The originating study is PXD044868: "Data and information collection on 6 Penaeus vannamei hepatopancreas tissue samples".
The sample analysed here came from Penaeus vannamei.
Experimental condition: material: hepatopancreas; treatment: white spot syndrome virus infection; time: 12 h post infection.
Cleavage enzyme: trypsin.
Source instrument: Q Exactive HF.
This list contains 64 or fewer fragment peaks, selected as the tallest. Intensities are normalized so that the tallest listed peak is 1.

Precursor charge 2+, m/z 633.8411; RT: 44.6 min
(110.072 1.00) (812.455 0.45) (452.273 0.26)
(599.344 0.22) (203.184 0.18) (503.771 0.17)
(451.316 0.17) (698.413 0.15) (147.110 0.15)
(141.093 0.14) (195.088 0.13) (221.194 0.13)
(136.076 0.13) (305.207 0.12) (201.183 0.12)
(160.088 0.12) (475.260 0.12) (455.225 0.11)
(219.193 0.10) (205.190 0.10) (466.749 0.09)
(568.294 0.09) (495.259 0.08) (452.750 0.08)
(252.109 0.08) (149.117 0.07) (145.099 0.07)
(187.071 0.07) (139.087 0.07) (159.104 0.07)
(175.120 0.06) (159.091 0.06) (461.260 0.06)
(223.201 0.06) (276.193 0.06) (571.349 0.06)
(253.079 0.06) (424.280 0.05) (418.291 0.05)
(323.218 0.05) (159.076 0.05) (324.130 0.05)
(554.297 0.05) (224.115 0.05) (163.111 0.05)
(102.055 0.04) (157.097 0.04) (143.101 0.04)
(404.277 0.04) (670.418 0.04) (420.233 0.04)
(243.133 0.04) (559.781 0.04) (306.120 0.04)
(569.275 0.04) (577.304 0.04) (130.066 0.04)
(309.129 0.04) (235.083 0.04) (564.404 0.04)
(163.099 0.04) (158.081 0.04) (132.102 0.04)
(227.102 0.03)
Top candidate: [iTRAQ8plex]-FFVNHGEI [99%]
Modifications: an iTRAQ 8-plex tag on the N-terminus; Chemical formula: C53[13C]7H87N14[15N]O15; Mass error: -2.7 ppm; Matched intensity: 56%; Organism: Penaeus vannamei; Residues whose order the peaks leave open: none
Interpreted peaks:
102.055 imm. E
110.072 imm. H
132.102 y1
159.076 int(GE-CO)
187.071 int(GE)
195.088 int(HG)
224.115 int(NH-CO)
243.133 y2-H2O
252.109 int(NH)
306.120 int(HGE-H2O)
309.129 int(NHG)
324.130 int(HGE)
424.280 a1
452.273 b1
455.225 y4
466.749 b5-NH3++
475.260 b5++
495.259 b6-NH3++
503.771 b6++
559.781 b7-NH3++
568.294 b7++
569.275 y5
571.349 a2
599.344 b2
670.418 a3
698.413 b3
812.455 b4